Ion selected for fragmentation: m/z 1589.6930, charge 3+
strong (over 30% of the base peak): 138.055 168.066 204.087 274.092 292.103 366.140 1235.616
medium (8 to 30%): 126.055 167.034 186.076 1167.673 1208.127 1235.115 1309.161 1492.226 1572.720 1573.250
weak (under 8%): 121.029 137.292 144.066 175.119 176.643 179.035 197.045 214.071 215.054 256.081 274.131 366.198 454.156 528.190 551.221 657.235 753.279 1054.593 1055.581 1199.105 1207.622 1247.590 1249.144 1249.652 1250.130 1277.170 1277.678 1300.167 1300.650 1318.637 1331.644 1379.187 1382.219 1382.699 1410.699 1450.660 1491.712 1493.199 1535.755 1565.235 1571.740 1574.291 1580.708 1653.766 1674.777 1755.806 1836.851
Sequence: KIESINQQLLPLGNISDNM[+15.9949]DR plus an N-glycan near 2353 Da; its composition is open
Confidence in the match: 90%
Measured neutral mass: 4766.057 Da
Annotation: 138.055 is oxonium HexNAc fragment; 144.066 is oxonium HexNAc fragment; 168.066 is oxonium HexNAc-2H2O; 175.119 is y1; 186.076 is oxonium HexNAc-H2O; 204.087 is oxonium HexNAc; 366.140 is oxonium HexHexNAc; 528.190 is oxonium Hex2HexNAc; 551.221 is y4; 753.279 is y6; 1054.593 is b9; 1167.673 is b10; 1207.622 is Y0++; 1208.127 is Y0++ isotope; 1247.590 is y11; 1309.161 is Y1++; 1410.699 is Y2++; 1491.712 is Y3++; 1653.766 is Y5++

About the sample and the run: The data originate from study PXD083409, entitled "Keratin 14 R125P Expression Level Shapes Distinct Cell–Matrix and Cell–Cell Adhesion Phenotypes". The sample originates from Homo sapiens. Recorded for this sample: material: integrin adhesion complexes from keratinocytes; time: 72 h culture; extract: DTBP-crosslinked integrin adhesion complex isolation, in-gel trypsin digestion. The protease here was trypsin. Acquisition was done on Q Exactive HF.